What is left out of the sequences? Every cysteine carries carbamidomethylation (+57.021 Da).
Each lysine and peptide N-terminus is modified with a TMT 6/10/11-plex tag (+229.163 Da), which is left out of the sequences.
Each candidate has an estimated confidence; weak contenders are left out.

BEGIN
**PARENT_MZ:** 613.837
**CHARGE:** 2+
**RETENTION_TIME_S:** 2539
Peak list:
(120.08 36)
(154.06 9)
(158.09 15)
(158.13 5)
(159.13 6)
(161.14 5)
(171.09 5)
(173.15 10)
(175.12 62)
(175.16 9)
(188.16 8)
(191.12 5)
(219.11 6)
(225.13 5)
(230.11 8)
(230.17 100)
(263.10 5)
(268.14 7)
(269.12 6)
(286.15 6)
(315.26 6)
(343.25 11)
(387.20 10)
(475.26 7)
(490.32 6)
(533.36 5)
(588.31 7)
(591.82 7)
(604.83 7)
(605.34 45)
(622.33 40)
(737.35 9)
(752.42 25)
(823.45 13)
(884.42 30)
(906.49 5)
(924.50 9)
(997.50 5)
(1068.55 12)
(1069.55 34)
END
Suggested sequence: IFDFATQR (very high)
Mods: only the fixed ones | Theoretical neutral mass: 1225.6658 Da | Matched intensity: 76% | Backbone bonds with an ion: 7 of 7 | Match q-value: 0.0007 | Order not shown by the fragments: none
Peak assignments:
120.08: F immonium
158.09: y1-NH3
175.12: y1
191.12: int. FA-CO
219.11: int. FA
230.11: int. TQ
230.17: whole tag
286.15: y2-NH3
315.26: a1
343.25: b1
387.20: y3-NH3
475.26: y4
490.32: b2
604.83: precursor-H2O(2+)
605.34: b3
622.33: y5
737.35: y6
752.42: b4
823.45: b5
884.42: y7
906.49: b6-H2O
924.50: b6

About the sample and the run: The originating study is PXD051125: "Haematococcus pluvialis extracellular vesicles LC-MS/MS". Experimental condition: organism: Haematococcus pluvialis; material: extracellular vesicles from culture medium; treatment: high light (350 µmol/m2/s) and sodium acetate (45 mM) stress; extract: exosome protein extraction kit, tryptic peptides; method: TMT labelling, HPLC fractionation, LC-MS/MS. Proteins were digested with trypsin.